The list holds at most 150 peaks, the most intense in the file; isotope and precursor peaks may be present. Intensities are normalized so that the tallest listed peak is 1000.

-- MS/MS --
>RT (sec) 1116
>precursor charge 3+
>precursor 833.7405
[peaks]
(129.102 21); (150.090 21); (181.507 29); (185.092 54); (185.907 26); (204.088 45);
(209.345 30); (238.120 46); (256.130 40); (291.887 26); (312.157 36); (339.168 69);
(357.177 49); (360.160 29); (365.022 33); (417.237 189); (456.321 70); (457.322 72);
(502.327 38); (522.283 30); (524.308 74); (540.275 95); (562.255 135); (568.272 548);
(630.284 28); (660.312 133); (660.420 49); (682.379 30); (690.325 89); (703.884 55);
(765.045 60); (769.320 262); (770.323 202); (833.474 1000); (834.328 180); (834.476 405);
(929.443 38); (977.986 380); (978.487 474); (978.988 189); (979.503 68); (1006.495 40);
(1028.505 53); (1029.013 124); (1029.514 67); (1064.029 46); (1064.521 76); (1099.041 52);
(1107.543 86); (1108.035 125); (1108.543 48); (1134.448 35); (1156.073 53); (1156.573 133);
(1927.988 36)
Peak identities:
660.312,y_14(2+)
929.443,y_19(2+)
977.986,y_20(2+) +P
1028.505,y_21(2+) +T
1064.029,y_22(2+) +A
1107.543,y_23(2+) +S
1156.073,y_24(2+) +P
1099.041,y_23-NH3(2+)
238.120,internal-PSA-H2O
256.130,internal-PSA
339.168,internal-PPSG
357.177,internal-TPSA
978.487,y_20(2+) M+1
978.988,y_20(2+) M+2
1029.013,y_21(2+) M+1
1029.514,y_21(2+) M+2
1064.521,y_22(2+) M+1
1108.035,y_23(2+) M+1
1108.543,y_23(2+) M+2
1156.573,y_24(2+) M+1
Possible sequences:
- STPSATPTSRPPSGSQEGSATATAPR | 0.90
Calculated monoisotopic mass: 2498.1997 Da | Share of listed intensity explained: 36% | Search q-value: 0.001 | Protein: SD04373p (be, Q8MRG2) | Species: Drosophila melanogaster | Measured neutral mass: 2498.200 Da

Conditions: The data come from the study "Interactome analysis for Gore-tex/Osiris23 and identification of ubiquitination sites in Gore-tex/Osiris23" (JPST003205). The sample is from Drosophila melanogaster. The sample: strain: Schneider 2 (S2) cells; material: cultured cells; medium: Sf-900II serum-free medium. Protease used: trypsin.